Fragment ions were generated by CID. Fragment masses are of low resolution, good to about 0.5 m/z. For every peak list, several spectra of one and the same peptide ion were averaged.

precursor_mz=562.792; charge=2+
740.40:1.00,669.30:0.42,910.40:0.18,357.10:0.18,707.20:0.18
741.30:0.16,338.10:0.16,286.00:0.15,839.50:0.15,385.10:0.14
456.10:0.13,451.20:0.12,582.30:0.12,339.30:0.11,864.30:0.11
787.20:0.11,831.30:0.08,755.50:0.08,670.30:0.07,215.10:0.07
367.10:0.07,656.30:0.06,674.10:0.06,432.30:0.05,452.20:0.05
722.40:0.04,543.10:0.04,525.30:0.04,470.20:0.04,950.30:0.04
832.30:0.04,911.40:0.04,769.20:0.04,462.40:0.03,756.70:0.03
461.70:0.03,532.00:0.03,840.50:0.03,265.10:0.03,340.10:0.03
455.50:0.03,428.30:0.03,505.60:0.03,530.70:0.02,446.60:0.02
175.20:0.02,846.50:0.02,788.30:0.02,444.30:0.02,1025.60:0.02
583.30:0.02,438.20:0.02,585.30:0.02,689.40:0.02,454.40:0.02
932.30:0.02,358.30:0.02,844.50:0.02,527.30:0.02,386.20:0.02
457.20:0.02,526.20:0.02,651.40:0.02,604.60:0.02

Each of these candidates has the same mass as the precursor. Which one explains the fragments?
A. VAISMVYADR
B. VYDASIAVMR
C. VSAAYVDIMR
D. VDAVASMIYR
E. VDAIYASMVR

Answer: D
Matches among the b and y ions: 3 for A, 3 for B, 4 for C, 18 for D and 8 for E.

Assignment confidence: confident
Peak annotations: 175.20: y1 | 338.10: y2 | 451.20: y3 | 582.30: y4 | 669.30: y5 | 740.40: y6 | 839.50: y7 | 910.40: y8 | 1025.60: y9 | 215.10: b2 | 286.00: b3 | 385.10: b4 | 456.10: b5 | 543.10: b6 | 674.10: b7 | 787.20: b8 | 950.30: b9 | 722.40: y6-18 | 367.10: b4-18 | 438.20: b5-18 | 525.30: b6-18 | 656.30: b7-18 | 769.20: b8-18 | 357.10: a4 | 386.20: b4 M+1 | 452.20: y3 M+1 | 457.20: b5 M+1 | 526.20: b6-18 M+1 | 583.30: y4 M+1 | 670.30: y5 M+1 | 741.30: y6 M+1 | 788.30: b8 M+1 | 840.50: y7 M+1 | 911.40: y8 M+1